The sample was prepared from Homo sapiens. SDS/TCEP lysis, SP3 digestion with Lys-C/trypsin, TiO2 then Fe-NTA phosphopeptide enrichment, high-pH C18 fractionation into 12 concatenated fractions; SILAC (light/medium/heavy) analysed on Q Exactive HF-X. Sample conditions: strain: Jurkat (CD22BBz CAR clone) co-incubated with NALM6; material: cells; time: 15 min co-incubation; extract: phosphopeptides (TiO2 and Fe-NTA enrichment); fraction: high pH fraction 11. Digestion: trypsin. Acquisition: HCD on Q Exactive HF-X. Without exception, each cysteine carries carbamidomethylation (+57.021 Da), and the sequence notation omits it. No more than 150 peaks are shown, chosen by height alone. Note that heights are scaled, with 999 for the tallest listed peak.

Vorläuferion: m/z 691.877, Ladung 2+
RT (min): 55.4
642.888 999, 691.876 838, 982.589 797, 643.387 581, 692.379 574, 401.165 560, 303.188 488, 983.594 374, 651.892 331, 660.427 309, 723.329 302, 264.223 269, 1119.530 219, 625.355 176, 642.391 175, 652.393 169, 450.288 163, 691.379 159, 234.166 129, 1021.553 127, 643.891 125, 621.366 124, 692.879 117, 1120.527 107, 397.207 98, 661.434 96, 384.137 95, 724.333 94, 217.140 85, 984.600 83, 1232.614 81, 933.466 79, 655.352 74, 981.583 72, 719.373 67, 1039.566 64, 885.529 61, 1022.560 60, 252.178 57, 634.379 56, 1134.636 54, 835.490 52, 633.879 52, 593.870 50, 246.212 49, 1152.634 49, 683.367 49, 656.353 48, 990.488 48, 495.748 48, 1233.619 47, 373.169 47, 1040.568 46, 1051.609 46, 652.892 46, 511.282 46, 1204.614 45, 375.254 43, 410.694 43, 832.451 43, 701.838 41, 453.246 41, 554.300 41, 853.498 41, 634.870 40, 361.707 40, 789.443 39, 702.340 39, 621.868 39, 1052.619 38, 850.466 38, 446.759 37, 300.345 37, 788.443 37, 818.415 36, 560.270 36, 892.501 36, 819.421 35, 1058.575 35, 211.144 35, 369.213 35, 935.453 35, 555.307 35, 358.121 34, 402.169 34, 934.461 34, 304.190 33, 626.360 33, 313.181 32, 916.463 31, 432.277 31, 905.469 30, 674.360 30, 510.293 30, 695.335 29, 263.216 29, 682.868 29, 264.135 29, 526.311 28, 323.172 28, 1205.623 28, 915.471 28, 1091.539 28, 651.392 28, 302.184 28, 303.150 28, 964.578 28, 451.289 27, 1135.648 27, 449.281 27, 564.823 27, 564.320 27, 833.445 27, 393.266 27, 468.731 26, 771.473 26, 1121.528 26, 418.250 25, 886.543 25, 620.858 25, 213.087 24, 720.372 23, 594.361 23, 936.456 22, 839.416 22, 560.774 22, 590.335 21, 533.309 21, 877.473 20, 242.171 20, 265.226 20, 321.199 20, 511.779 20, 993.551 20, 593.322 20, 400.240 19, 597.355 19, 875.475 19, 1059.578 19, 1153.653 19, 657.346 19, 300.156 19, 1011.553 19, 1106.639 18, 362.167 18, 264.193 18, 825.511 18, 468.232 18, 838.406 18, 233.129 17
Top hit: AR(+6)S(ph)PPQPLGELK(+4), 99%
Modifications: a heavy SILAC label on R2, phosphorylation on S3 and a SILAC label on K12 | Cleavages seen: 9 of 11 | Organism: Homo sapiens | Observed mass: 1381.739 Da | Residues whose order the peaks leave open: A1-R2, P5-Q6
Fragment annotation: 264.223 -> y2; 393.266 -> y3; 450.288 -> y4; 660.427 -> y6; 885.529 -> y8; 982.589 -> y9; 234.166 -> b2; 401.165 -> b3; 723.329 -> b6; 362.167 -> b6^2; 410.694 -> b7^2; 933.466 -> b8; 990.488 -> b9; 495.748 -> b9^2; 1119.530 -> b10; 560.270 -> b10^2; 1232.614 -> b11; 246.212 -> y2-18; 375.254 -> y3-18; 432.277 -> y4-18; 964.578 -> y9-18; 1051.609 -> y10-98; 526.311 -> y10-98^2; 217.140 -> b2-17; 303.188 -> b3-98; 384.137 -> b3-17; 400.240 -> b4-98; 625.355 -> b6-98; 313.181 -> b6-98^2; 361.707 -> b7-98^2; 835.490 -> b8-98; 418.250 -> b8-98^2; 446.759 -> b9-98^2; 1021.553 -> b10-98; 511.282 -> b10-98^2; 1134.636 -> b11-98; 373.169 -> a3; 695.335 -> a6; 905.469 -> a8; 1091.539 -> a10; 1204.614 -> a11; 642.888 -> prec-98^2; 682.868 -> prec-18^2; 683.367 -> prec-17^2; 691.876 -> prec^2; 211.144 -> int PL; 300.156 -> int LGE; 323.172 -> int PPQ; 397.207 -> int PLGE; 510.293 -> int PLGEL; 533.309 -> int PPQPL; 590.335 -> int PPQPLG; 265.226 -> y2 M+1; 304.190 -> b3-98 M+1; 402.169 -> b3 M+1; 451.289 -> y4 M+1; 511.779 -> b10-98^2 M+1; 560.774 -> b10^2 M+1; 626.360 -> b6-98 M+1; 643.387 -> prec-98^2 M+1; 643.891 -> prec-98^2 M+2; 661.434 -> y6 M+1; 692.379 -> prec^2 M+1; 692.879 -> prec^2 M+2; 724.333 -> b6 M+1; 934.461 -> b8 M+1; 983.594 -> y9 M+1; 984.600 -> y9 M+2; 1022.560 -> b10-98 M+1; 1052.619 -> y10-98 M+1; 1120.527 -> b10 M+1; 1121.528 -> b10 M+2; 1135.648 -> b11-98 M+1; 1205.623 -> a11 M+1; 1233.619 -> b11 M+1